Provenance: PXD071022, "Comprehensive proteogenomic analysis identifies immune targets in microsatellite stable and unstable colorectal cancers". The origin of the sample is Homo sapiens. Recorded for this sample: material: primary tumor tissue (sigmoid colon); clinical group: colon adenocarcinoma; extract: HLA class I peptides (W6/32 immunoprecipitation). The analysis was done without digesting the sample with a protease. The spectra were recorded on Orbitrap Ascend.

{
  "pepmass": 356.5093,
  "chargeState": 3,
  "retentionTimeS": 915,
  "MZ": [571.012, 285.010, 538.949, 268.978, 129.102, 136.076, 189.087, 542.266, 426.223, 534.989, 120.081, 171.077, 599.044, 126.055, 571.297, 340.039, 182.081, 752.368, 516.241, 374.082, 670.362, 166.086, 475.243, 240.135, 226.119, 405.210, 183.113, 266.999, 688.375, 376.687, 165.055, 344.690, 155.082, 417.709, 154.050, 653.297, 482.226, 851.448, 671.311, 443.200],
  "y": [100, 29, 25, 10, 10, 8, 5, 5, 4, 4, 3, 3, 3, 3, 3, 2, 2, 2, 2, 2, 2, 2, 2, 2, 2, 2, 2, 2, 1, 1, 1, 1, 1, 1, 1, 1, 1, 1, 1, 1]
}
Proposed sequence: SEVNRGDKY
Reliability: probable, 90%
Modifications: none
Calculated mass: 1066.5043 Da
Mass error: +1.6 ppm
Intensity explained: 10%
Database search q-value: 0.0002
Protein match: Kinesin-1 heavy chain (KIF5B, P33176)
Residues: 21-29
Species: Homo sapiens
Order not fixed by the main ion series: S1-E2, N4-R5, G6-K8
Fragment annotation:
| m/z | ion |
|---|---|
| 182.081 | y(1) |
| 482.226 | y(4) |
| 752.368 | y(6) |
| 376.687 | y(6)(2+) |
| 851.448 | y(7) |
| 426.223 | y(7)(2+) |
| 417.709 | y(7)-17(2+) |
| 189.087 | a(2) |
| 136.076 | immonium Y |